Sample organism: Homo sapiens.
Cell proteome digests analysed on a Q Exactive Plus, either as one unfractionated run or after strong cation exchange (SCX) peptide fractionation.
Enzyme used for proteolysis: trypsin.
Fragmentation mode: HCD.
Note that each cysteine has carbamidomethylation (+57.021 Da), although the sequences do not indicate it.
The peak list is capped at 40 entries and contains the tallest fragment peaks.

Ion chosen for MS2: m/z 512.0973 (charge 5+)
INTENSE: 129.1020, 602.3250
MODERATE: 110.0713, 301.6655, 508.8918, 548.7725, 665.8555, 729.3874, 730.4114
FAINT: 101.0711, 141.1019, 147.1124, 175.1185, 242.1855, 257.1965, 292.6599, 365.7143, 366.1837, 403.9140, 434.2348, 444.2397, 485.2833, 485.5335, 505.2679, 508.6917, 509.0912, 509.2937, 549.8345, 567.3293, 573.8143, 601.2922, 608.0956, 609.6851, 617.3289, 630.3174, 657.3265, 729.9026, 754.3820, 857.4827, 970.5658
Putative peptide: KTRPSSTVIKKPSGGSSKKPATSAR [fairly high, 90%]
Monoisotopic mass: 2555.4507 Da; Backbone bonds with an ion: 11 of 24; Protein: Heterochromatin protein 1-binding protein 3 (HP1BP3, Q5SSJ5); Residues whose order the peaks leave open: K1-V8, G14-K18, T22-A24
Peaks accounted for: 175.1185 -> y1 +R; 434.2348 -> y4 +TSA; 505.2679 -> y5 +A; 602.3250 -> y6 +P; 301.6655 -> y6++; 365.7143 -> y7++ +K; 573.8143 -> y12++; 617.3289 -> y13++ +S; 665.8555 -> y14++ +P; 444.2397 -> y14+++; 729.9026 -> y15++ +K; 567.3293 -> y17+++ +IK; 857.4827 -> b8; 970.5658 -> b9 +I; 549.8345 -> b10++ +K; 609.6851 -> b18+++; 292.6599 -> y6-H2O++; 508.6917 -> prec-NH3^5; 242.1855 -> internal IK; 257.1965 -> internal KK; 508.8918 -> prec-NH3^5 iso1; 509.0912 -> prec-NH3^5 iso2; 509.2937 -> prec-NH3^5 iso3